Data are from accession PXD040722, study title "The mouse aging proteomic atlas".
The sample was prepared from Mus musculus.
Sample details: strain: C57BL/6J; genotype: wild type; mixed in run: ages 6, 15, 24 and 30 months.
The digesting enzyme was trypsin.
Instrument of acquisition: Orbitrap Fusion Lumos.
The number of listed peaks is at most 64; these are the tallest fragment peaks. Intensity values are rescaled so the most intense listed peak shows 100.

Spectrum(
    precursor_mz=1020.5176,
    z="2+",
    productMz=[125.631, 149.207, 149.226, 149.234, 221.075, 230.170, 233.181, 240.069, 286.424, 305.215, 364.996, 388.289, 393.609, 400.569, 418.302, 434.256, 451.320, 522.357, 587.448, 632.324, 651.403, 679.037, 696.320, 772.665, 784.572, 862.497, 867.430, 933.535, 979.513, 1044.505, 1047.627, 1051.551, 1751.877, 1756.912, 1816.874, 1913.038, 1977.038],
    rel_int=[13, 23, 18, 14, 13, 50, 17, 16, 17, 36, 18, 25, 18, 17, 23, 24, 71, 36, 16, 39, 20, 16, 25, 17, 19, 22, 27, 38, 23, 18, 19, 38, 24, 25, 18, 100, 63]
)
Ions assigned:
y1+	451.32
y2+	522.36
y3+	651.40
b1+	434.26
b3+	696.32
y5-CH4SO+	862.50
y6-CH4SO+	933.54
y6-H2O+	979.51
b3-CH4SO+	632.32
intact tag	305.22
Proposed peptide: [TMTpro]-EM[Oxidation]DSFLAQM[Oxidation]EAK[TMTpro]
Confidence: 0.90
Not ruled out: none close
Mods: a TMTpro tag on the N-terminus, oxidation on M2, oxidation on M9 and a TMTpro tag on K12
Elemental formula: C75[13C]14H144N16[15N]4O29S2
Protein: DnaJ homolog subfamily C member 9 (Dnajc9, Q91WN1)
Organism: Mus musculus